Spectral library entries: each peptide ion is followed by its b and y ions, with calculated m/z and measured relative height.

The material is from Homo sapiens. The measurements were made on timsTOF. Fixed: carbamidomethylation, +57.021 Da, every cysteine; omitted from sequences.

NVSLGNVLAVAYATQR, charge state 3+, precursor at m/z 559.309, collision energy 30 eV
* 303.178 31 (y2)
* 355.185 33 (y6^2+)
* 404.225 84 (y3)
* 414.235 17 (b4)
* 471.256 66 (b5)
* 475.262 77 (y4)
* 585.299 56 (b6)
* 638.326 100 (y5)
* 684.367 37 (b7)
* 709.363 71 (y6)
* 797.452 37 (b8)
* 808.431 77 (y7)
* 868.489 24 (b9)
* 879.468 44 (y8)
* 992.552 94 (y9)
* 1038.594 56 (b11)
* 1091.621 45 (y10)
* 1262.685 26 (y12)

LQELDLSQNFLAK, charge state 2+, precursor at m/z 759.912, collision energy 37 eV
* 242.150 75 (b2)
* 371.193 69 (b3)
* 478.302 51 (y4)
* 484.277 35 (b4)
* 592.345 67 (y5)
* 599.304 78 (b5)
* 712.388 42 (b6)
* 720.404 41 (y6)
* 799.420 62 (b7)
* 807.436 100 (y7)
* 920.520 58 (y8)
* 1035.547 56 (y9)
* 1041.521 33 (b9)
* 1148.631 27 (y10)
* 1188.589 46 (b10)
* 1277.674 26 (y11)

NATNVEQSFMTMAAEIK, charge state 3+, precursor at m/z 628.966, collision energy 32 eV
* 287.135 31 (b3)
* 389.239 30 (y3)
* 401.178 20 (b4)
* 447.725 51 (y8^2+)
* 460.277 65 (y4)
* 500.246 29 (b5)
* 531.314 29 (y5)
* 629.289 19 (b6)
* 662.354 65 (y6)
* 757.348 56 (b7)
* 763.402 100 (y7)
* 844.380 32 (b8)
* 894.442 95 (y8)
* 991.448 27 (b9)
* 1041.511 31 (y9)
* 1122.488 23 (b10)
* 1128.543 37 (y10)
* 1256.601 14 (y11)

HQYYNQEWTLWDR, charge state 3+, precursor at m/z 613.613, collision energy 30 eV
* 429.188 34 (b3)
* 476.225 78 (y3)
* 589.309 60 (y4)
* 592.251 83 (b4)
* 690.357 51 (y5)
* 706.294 100 (b5)
* 834.353 65 (b6)
* 876.436 27 (y6)
* 963.396 69 (b7)
* 1005.479 34 (y7)

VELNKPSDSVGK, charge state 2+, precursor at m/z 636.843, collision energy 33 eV
* 229.118 70 (b2)
* 303.203 41 (y3)
* 342.202 25 (b3)
* 390.235 60 (y4)
* 456.245 47 (b4)
* 505.262 55 (y5)
* 584.340 36 (b5)
* 592.294 56 (y6)
* 689.346 85 (y7)
* 817.441 72 (y8)
* 883.452 21 (b8)
* 931.484 73 (y9)
* 1044.568 35 (y10)
* 1069.552 22 (b10)
* 1173.611 100 (y11)

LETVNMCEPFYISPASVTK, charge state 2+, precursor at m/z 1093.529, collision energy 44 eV
* 248.160 98 (y2)
* 344.182 86 (b3)
* 347.229 53 (y3)
* 443.250 87 (b4)
* 602.351 37 (y6)
* 688.333 41 (b6)
* 689.383 65 (y7)
* 802.467 96 (y8)
* 848.364 64 (b7)
* 965.530 74 (y9)
* 977.407 89 (b8)
* 1209.651 58 (y11)
* 1221.528 73 (b10)
* 1338.694 39 (y12)
* 1498.725 100 (y13)

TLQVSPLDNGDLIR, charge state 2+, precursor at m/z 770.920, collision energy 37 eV
* 215.139 14 (b2)
* 288.203 10 (y2)
* 343.198 55 (b3)
* 401.287 9 (y3)
* 442.266 43 (b4)
* 516.314 9 (y4)
* 529.298 28 (b5)
* 573.336 10 (y5)
* 626.351 6 (b6)
* 687.378 31 (y6)
* 739.435 8 (b7)
* 802.405 27 (y7)
* 854.462 11 (b8)
* 915.489 15 (y8)
* 968.505 5 (b9)
* 1012.542 100 (y9)
* 1099.574 79 (y10)
* 1198.643 23 (y11)
* 1253.637 5 (b12)
* 1326.701 19 (y12)

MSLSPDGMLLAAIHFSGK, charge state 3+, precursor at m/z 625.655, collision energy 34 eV
* 528.814 95 (y10^2+)
* 688.378 65 (y6)
* 728.884 99 (y14^2+)
* 759.415 86 (y7)
* 830.452 51 (y8)
* 943.536 100 (y9)
* 1056.620 38 (y10)

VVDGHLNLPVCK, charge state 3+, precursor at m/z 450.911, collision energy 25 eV
* 307.143 25 (y2)
* 406.212 28 (y3)
* 490.771 28 (y8^2+)
* 503.265 17 (y4)
* 519.282 54 (y9^2+)
* 576.795 100 (y10^2+)
* 616.349 18 (y5)
* 626.329 48 (y11^2+)
* 730.392 27 (y6)
* 735.378 12 (b7)
* 843.476 19 (y7)
* 848.462 10 (b8)
* 945.515 10 (b9)
* 980.535 9 (y8)